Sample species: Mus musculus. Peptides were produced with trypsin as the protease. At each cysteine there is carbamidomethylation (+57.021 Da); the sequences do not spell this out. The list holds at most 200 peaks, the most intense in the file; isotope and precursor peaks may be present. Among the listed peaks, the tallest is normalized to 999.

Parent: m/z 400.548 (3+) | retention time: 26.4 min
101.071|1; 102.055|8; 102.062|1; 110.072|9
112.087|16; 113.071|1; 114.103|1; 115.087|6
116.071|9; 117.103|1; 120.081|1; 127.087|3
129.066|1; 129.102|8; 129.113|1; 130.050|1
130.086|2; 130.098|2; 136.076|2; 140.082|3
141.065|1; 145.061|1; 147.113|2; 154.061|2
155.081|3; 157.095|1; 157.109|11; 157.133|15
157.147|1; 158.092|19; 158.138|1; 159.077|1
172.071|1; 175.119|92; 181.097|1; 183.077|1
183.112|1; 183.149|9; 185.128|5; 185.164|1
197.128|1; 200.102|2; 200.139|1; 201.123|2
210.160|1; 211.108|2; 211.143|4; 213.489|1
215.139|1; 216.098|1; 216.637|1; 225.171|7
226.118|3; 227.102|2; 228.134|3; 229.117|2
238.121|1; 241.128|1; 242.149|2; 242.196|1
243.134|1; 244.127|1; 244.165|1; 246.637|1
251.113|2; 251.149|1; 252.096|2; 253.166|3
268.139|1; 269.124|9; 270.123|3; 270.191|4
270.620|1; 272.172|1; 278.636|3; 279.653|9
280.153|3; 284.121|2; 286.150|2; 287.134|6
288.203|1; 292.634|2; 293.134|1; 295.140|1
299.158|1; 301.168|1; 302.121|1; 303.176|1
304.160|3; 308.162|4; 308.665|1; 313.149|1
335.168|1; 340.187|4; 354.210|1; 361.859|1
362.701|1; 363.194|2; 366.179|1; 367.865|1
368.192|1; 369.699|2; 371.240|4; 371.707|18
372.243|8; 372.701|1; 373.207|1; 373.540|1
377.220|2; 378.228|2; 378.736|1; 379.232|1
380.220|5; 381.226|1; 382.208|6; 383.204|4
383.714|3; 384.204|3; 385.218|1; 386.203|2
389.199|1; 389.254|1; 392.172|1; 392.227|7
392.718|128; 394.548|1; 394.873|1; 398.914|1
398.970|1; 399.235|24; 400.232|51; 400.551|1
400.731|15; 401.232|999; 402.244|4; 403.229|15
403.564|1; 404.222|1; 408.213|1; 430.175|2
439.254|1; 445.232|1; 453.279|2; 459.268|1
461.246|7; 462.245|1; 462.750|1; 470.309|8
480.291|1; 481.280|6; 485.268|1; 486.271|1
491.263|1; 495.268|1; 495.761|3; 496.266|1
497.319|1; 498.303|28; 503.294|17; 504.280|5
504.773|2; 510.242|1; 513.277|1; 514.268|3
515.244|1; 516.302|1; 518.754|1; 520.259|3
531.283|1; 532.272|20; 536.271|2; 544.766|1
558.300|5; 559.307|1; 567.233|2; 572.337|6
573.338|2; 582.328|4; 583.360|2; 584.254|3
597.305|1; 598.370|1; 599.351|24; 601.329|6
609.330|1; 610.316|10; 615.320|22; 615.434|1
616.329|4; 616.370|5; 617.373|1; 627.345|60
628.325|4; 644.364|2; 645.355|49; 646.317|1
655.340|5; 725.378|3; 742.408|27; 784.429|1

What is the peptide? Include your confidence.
{"KM(+15.99)GNHLTNLR": 0.99}

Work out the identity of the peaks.
m/z 110.072: Imm-H
m/z 112.087: Imm-R-NH3
m/z 129.113: Imm-R
m/z 157.109: y1-H2O
m/z 158.092: y1-NH3
m/z 175.119: y1
m/z 270.191: y2-H2O
m/z 284.121: b5-NH3++
m/z 288.203: y2
m/z 292.634: b5++
m/z 293.134: b5++ isotope
m/z 377.220: y6++
m/z 383.204: b4-CH4SO
m/z 385.218: y3-NH3
m/z 394.548: precursor-H2O+++
m/z 394.873: precursor-NH3+++
m/z 400.551: precursor+++
m/z 402.244: y3
m/z 430.175: b4-NH3
m/z 486.271: y4-NH3
m/z 503.294: y4
m/z 520.259: b5-CH4SO
m/z 536.271: y9++
m/z 567.233: b5-NH3
m/z 584.254: b5
m/z 598.370: y5-H2O
m/z 599.351: y5-NH3
m/z 616.370: y5
m/z 617.373: y5 isotope

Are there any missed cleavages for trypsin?
n = 1; after K1.

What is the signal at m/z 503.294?
That peak, m/z 503.294, is y4: the last 4 residues (TNLR), charge 1+.

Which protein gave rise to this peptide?
Ferritin light chain 1 (Ftl1, P29391), residues 144 to 153; number of other genes with the same peptide: 5.

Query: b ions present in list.
b5.